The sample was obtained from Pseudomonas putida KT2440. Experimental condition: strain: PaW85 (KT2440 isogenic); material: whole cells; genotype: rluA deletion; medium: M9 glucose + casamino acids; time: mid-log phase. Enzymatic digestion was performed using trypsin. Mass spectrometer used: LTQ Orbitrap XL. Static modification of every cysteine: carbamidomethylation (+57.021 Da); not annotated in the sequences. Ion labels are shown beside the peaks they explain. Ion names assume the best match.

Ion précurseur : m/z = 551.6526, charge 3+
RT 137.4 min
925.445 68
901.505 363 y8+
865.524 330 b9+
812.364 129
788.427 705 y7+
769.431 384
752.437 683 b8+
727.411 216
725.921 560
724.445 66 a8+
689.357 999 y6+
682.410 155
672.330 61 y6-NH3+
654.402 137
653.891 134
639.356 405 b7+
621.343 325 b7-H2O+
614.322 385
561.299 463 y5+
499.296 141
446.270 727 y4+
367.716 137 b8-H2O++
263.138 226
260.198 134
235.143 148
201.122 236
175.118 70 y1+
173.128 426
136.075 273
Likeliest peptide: GRGPVATILVQDGTLR [0.90]
Precursor error: -0.6 ppm | Intensity explained: 59% | Backbone bonds with an ion: 7 of 15 | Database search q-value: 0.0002 | Source protein: Translation initiation factor IF-2 (infB, Q88DV7) | Position in protein: 534-549 | Species: Pseudomonas putida | Neutral mass: 1651.936 Da | Residues the ladder does not order: G1-T7, G13-L15